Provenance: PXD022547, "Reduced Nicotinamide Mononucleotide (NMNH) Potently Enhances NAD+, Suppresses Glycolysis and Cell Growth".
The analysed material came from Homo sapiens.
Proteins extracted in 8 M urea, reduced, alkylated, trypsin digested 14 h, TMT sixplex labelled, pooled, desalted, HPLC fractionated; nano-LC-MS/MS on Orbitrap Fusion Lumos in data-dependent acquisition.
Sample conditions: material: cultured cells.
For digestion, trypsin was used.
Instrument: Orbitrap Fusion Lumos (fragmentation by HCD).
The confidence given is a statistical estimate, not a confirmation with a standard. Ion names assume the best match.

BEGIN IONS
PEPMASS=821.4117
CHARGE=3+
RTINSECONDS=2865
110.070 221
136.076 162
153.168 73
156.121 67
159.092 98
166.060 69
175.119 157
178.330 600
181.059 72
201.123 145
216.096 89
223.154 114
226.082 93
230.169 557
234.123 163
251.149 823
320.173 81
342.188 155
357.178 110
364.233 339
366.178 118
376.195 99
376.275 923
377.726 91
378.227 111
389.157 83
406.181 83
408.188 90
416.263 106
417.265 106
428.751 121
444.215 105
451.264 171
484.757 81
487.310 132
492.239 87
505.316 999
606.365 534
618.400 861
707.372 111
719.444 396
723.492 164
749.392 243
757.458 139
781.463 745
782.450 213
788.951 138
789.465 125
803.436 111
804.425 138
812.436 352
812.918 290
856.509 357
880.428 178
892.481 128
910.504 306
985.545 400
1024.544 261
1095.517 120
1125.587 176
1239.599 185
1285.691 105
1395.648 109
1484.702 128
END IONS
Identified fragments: y1 376.275, y2 505.316, y3 618.400, y4 781.463, y5 910.504, y6 1024.544, y7 1125.587, b2 251.149, b3 364.233, b4 451.264, b7 749.392, b8 880.428, b10 1095.517, y2-H2O 487.310, a2 223.154, internal IS 201.123, internal TN 216.096, imm H 110.070, imm Y 136.076, tag ion 230.169
Sequences that fit:
1. LHISPSNMTNQNTNEYLEK[+229.1629] [secure, 99%]
Formula: C102[13C]4H169N28[15N]O36S; Calculated mass: 2461.2110 Da; Error: +0.9 ppm; Matched intensity: 51%; Source protein: Histone deacetylase 1 (HDAC1, Q13547); Residues: 343-361; Organism: Homo sapiens; Order not fixed by the main ion series: L1-H2, P5-N7, T9-N10, Q11-N12